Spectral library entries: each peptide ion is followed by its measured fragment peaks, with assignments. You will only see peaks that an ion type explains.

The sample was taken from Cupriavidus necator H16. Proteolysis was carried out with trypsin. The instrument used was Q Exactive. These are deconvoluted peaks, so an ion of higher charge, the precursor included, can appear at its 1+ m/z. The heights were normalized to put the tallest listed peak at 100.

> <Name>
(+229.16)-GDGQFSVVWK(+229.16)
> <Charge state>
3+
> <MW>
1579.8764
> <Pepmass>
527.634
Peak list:
101.072, 6 imm Q
120.082, 100 imm F
159.093, 29 imm W
159.114, 6 internal SV-CO
187.109, 5 internal SV
230.172, 70 cleaved tag
287.195, 6 b1
376.278, 89 y1
402.222, 13 b2
459.243, 19 b3
545.332, 18 y2-NH3
559.306, 15 a4
562.358, 96 y2
587.302, 78 b4
661.426, 35 y3
706.375, 8 a5
734.370, 20 b5
793.406, 8 a6
803.391, 47 b6-H2O
821.402, 34 b6
892.476, 9 a7
920.472, 5 b7
921.471, 6 b7 13C
Estimated confidence: very high, 99%